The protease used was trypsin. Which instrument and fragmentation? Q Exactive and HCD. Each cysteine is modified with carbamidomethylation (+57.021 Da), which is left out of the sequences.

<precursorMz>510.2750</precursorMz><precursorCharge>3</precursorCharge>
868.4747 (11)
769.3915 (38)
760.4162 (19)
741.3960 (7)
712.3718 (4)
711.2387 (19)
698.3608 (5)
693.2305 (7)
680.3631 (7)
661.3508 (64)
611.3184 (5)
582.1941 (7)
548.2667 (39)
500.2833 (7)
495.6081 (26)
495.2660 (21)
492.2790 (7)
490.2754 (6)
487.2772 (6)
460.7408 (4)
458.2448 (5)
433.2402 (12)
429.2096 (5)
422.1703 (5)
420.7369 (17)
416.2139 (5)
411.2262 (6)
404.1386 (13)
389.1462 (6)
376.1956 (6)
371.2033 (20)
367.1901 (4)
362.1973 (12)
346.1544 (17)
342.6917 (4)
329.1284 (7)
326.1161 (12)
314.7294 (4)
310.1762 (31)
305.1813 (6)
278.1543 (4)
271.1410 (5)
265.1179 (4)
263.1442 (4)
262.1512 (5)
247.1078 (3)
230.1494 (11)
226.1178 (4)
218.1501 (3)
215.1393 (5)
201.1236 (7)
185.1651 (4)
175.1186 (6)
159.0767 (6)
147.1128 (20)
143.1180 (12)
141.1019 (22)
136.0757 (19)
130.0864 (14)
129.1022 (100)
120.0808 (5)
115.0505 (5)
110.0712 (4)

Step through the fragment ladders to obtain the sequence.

For precursor m/z 510.2750 and charge 3+: neutral mass 1527.803 Da.

Beginning at water plus a proton (19.018), read the y ions from the C-terminus:
y1 147.1128: +128.0950 = K
y2 218.1501: +71.0373 = A
y3 305.1813: +87.0312 = S
y4 433.2402: +128.0589 = Q
y5 548.2667: +115.0265 = D
y6 661.3508: +113.0841 = L/I
y7 760.4162: +99.0654 = V
Difference between MH+ and the last y ion: 768.39 = a stretch of undetermined residues

b ladder (N-terminus first), start = proton (1.007):
b(n) 611.3184: +610.3111 = a stretch of undetermined residues
b(n) 698.3608: +87.0424 = S
b(n) 769.3915: +71.0307 = A

These steps get as far as [610.3111]SAVLDQSAK, leaving the gaps open. L stands for leucine or isoleucine, which have the same mass.

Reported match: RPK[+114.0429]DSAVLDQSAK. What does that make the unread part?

- RPK[+114.0429]D: calculated 610.319, observed 610.3111
Calculated mass 1527.801 Da; observed 1527.803 Da.

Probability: 0.99
Matched peaks:
129.10  y1-H2O
130.09  y1-NH3
147.11  y1
201.12  y2-NH3
218.15  y2
305.18  y3
376.20  b6-H2O++
416.21  y4-NH3
433.24  y4
548.27  y5
611.32  b4
661.35  y6
698.36  b5
741.40  a6
760.42  y7
769.39  b6